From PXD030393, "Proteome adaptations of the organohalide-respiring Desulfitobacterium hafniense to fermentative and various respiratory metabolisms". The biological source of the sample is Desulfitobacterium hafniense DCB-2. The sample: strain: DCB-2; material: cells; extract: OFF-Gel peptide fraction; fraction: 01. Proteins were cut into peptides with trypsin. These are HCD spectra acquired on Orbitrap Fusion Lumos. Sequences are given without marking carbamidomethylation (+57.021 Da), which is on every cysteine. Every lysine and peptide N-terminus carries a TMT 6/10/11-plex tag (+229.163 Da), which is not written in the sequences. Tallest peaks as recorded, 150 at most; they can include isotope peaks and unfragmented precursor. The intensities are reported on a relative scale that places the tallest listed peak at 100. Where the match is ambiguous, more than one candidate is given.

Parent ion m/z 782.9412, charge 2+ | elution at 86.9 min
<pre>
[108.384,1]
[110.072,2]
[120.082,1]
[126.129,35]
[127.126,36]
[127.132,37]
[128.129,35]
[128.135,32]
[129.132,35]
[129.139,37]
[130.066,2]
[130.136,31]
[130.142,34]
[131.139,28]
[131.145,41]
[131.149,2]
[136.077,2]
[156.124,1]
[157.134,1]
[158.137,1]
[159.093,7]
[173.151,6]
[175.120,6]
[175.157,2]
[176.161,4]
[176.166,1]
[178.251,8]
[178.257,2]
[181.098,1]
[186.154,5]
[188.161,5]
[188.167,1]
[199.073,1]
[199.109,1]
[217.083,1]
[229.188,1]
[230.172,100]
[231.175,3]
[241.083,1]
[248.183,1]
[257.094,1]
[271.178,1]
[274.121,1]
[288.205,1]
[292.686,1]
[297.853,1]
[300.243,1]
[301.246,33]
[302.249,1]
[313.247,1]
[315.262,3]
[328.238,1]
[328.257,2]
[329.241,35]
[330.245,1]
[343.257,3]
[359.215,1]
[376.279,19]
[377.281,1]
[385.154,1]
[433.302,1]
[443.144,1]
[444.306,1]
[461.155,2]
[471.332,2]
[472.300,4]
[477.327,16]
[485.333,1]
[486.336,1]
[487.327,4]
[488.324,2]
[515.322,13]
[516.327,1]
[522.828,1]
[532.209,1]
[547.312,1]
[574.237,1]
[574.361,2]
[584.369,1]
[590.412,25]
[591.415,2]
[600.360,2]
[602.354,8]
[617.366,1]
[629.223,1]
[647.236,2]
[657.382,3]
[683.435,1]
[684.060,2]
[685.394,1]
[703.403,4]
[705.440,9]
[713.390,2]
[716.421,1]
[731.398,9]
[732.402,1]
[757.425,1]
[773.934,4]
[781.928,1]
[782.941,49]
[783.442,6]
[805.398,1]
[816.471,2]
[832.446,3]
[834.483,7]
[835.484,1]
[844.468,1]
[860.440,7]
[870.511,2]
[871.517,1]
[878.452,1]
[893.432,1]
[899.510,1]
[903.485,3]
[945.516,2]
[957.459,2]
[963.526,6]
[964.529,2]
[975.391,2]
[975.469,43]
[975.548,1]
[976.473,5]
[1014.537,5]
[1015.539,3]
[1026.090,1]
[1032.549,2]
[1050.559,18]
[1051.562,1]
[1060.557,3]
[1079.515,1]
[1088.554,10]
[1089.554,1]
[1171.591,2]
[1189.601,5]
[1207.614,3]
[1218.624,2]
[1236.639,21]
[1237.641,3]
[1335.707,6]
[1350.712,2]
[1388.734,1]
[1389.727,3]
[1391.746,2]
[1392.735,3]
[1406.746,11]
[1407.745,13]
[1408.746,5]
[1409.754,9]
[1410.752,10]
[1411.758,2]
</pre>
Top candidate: VWSEEDLTK 99%
Modifications: only the fixed ones; Calculated monoisotopic mass: 1563.8550 Da; Matched intensity: 81%; Protein: cysteine-S-conjugate beta-lyase (Dhaf_4223, B8FUG0); Order not fixed by the main ion series: none
Annotated peaks: y1 = 376.279, y2 = 477.327, y3 = 590.412, y4 = 705.440, y5 = 834.483, y6 = 963.526, y7 = 1050.559, y8 = 1236.639, b1 = 329.241, b2 = 515.322, b3 = 602.354, b4 = 731.398, b5 = 860.440, b6 = 975.469, b7 = 1088.554, b8 = 1189.601, y5-18 = 816.471, y6-18 = 945.516, y7-18 = 1032.549, y8-18 = 1218.624, b4-18 = 713.390, b6-18 = 957.459, b8-18 = 1171.591, a1 = 301.246, a2 = 487.327, a3 = 574.361, a4 = 703.403, a5 = 832.446, a7 = 1060.557, prec-18(2+) = 773.934, prec(2+) = 782.941, internal SE-18 = 199.073, internal SE = 217.083, internal WS = 274.121, internal SEED = 461.155, internal WSEE = 532.209, immonium W = 159.093, whole tag = 230.172, tag reporter = 126.129, tag reporter = 127.126, tag reporter = 127.132, tag reporter = 128.129, tag reporter = 128.135, tag reporter = 129.132, tag reporter = 129.139, tag reporter = 130.136, tag reporter = 130.142, tag reporter = 131.139, tag reporter = 131.145, tag reporter = 131.149, whole tag+i = 231.175, a1+i = 302.249, b1+i = 330.245, y1+i = 377.281, b2+i = 516.327, y3+i = 591.415, b4+i = 732.402, prec(2+)+i = 783.442, y5+i = 835.484, y6+i = 964.529, b6+i = 976.473, y7+i = 1051.562, b7+i = 1089.554, y8+i = 1237.641